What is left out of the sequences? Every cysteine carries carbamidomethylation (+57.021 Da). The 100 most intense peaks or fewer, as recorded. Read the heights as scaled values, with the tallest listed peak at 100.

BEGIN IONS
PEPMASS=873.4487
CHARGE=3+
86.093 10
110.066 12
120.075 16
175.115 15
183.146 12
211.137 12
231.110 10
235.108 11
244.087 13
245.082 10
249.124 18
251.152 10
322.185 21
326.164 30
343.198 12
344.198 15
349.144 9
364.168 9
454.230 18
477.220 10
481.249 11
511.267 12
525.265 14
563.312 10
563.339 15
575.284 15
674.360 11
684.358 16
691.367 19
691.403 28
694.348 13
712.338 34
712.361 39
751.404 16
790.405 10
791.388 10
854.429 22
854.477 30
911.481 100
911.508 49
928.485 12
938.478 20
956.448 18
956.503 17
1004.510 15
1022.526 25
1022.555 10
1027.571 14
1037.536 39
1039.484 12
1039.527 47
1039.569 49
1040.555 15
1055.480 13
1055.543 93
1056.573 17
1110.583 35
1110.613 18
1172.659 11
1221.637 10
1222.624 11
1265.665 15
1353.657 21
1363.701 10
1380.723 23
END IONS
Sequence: EFANIHPFVPLDQAQGYQQLFR [99%]
Modifications: none
Calculated monoisotopic mass: 2617.3078 Da
Bonds covered: 13 of 21
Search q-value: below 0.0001
Source protein: Glycine dehydrogenase (decarboxylating), mitochondrial (GLDC, P23378)
Position in protein: 575-596
Precursor neutral mass: 2617.324 Da
Residues whose order the peaks leave open: E1-I5, P7-F8, P10-L11, G16-Y17, Q19-L20
Peak labels: y7 (911.481), b9 (1055.543), y8 (1039.527), b9-H2O (1037.536), y9 (1110.583), b6 (712.338), y5 (691.403), y17++ (1022.526), b12 (1380.723), b15++ (854.429), y11 (1353.657), y2 (322.185), a2 (249.124), int PLDQ (454.230), b8 (956.448), b5 (575.284), y4 (563.339), b11 (1265.665), int PFV (344.198), int PLDQA (525.265), b21++ (1222.624), y5-NH3 (674.360), b14++ (790.405), b7-H2O (791.388), int IH (251.152)

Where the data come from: Organism: Homo sapiens. Recorded for this sample: strain: 414C2 induced pluripotent stem cell line; material: cells. enzyme=trypsin. What were the spectra measured on? TripleTOF 5600.